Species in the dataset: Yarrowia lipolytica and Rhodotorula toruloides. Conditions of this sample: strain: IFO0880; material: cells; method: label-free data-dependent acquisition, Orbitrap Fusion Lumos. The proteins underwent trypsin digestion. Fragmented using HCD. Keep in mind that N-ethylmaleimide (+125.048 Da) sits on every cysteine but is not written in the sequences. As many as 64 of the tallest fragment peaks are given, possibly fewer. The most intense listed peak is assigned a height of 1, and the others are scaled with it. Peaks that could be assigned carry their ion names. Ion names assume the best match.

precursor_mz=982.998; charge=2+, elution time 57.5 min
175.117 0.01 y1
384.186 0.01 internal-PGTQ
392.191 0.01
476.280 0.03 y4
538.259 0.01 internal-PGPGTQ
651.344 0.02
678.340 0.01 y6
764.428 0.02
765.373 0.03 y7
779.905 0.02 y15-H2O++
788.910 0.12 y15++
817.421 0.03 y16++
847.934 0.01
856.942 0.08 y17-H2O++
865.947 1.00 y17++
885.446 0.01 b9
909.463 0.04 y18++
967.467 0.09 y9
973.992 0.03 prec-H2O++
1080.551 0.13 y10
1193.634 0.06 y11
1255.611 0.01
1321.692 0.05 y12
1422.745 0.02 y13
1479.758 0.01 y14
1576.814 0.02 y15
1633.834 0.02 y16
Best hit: FSPGPGTQILTTSSDTTVR (prob. 99%)
Modified residues: none | Matched intensity: 96%